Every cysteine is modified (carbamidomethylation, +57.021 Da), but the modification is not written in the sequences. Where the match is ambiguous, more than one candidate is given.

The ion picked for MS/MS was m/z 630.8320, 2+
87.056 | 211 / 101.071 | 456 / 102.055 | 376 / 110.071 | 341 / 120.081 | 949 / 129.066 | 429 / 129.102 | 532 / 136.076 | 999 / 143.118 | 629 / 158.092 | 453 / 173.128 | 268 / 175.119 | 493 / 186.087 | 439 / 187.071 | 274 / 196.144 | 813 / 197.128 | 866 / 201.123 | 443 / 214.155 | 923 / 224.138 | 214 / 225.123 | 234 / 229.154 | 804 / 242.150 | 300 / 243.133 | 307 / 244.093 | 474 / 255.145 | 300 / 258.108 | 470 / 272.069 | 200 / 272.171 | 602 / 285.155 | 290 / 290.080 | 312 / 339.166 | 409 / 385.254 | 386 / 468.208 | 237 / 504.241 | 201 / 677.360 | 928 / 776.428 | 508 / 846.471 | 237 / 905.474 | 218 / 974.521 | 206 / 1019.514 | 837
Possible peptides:
  QINEVYEIPR	99%
Formula: C56H89N15O18; Calculated monoisotopic mass: 1259.6510 Da; Mass error: -1.2 ppm; Explained intensity: 53%; Source protein: Apolipoprotein B-100 (apoba, A0A8N7T7N7); Position in protein: 2403-2412; Observed mass: 1259.649 Da
Annotated peaks: 87.056 = immonium N, 101.071 = a(1), 102.055 = immonium E, 136.076 = immonium Y, 158.092 = y(1)-NH3, 175.119 = y(1), 214.155 = a(2), 224.138 = b(2)-H2O, 225.123 = b(2)-NH3, 242.150 = b(2), 243.133 = internal-EI, 244.093 = internal-NE, 255.145 = y(2)-NH3, 272.171 = y(2), 339.166 = b(3)-NH3, 385.254 = y(3), 468.208 = b(4)-NH3, 677.360 = y(5), 776.428 = y(6), 905.474 = y(7), 1019.514 = y(8)

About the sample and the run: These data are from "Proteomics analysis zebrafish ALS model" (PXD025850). Organism(s): Danio rerio. Conditions of this sample: material: whole larvae; time: 6 days post fertilization. Digestion was done with trypsin. Instrument: Q Exactive.